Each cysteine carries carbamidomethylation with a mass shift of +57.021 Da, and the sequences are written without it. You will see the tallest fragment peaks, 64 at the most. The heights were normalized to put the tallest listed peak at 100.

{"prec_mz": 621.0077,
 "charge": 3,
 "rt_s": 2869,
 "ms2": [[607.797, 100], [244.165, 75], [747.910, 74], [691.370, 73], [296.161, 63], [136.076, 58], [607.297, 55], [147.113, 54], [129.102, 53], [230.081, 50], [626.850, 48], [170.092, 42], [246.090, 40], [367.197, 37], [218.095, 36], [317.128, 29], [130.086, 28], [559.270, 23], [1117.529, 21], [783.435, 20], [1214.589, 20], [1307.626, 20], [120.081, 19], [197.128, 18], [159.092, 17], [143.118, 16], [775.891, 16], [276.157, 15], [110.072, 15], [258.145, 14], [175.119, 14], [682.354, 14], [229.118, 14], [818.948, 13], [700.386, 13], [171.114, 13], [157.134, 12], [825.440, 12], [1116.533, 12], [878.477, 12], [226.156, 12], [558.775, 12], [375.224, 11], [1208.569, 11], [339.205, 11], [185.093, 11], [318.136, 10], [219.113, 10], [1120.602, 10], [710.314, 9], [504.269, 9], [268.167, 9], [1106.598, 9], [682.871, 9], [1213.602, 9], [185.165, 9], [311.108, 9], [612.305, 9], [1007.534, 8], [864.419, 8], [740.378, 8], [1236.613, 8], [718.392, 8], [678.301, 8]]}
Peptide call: (-18.01)-EIAALEGERPLPVEVEK [75%]
Neutral mass: 1860.001 Da
Peak labels: 147.11 (y(1) +K), 276.16 (y(2) +E), 375.22 (y(3) +V), 504.27 (y(4) +E), 700.39 (y(6) +PV), 626.85 (y(11)++), 691.37 (y(12)++ +E), 747.91 (y(13)++ +L), 783.44 (y(14)++ +A), 818.95 (y(15)++ +A), 296.16 (b(3) +(-18.01)-EIA), 367.20 (b(4) +A), 129.10 (y(1)-H2O), 130.09 (y(1)-NH3), 258.15 (y(2)-H2O), 197.13 (a(2)), 268.17 (a(3)), 339.21 (a(4))

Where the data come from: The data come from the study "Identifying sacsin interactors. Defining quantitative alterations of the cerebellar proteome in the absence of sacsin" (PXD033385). The study covers Homo sapiens and Mus musculus. The proteins were cleaved with trypsin. Acquired with HCD fragmentation.